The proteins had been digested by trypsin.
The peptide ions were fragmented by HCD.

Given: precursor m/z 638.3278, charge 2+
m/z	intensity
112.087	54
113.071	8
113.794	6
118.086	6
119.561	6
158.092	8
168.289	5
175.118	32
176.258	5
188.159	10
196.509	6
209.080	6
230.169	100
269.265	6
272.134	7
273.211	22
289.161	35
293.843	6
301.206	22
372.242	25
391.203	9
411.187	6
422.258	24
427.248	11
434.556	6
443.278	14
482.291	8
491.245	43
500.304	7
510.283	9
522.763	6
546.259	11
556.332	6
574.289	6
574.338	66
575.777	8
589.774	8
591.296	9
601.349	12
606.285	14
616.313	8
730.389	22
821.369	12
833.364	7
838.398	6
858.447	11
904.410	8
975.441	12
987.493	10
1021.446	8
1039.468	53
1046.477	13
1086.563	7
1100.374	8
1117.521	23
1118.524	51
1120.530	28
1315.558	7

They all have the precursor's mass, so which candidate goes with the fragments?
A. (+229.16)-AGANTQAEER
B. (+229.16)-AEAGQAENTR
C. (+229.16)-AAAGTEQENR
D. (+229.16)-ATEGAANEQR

C = (+229.16)-AAAGTEQENR. Matched b and y ions stand at 3 for A, 3 for B, 14 for C and 5 for D.

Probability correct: 99%
Matched peaks: 112.087 is imm R-NH3, 158.092 is y1-NH3, 175.118 is y1, 230.169 is whole tag, 272.134 is y2-NH3, 273.211 is a1, 289.161 is y2, 301.206 is b1, 372.242 is b2, 443.278 is b3, 482.291 is b4-H2O, 500.304 is b4, 546.259 is y4, 601.349 is b5, 730.389 is b6, 833.364 is y7, 858.447 is b7, 904.410 is y8, 975.441 is y9, 987.493 is b8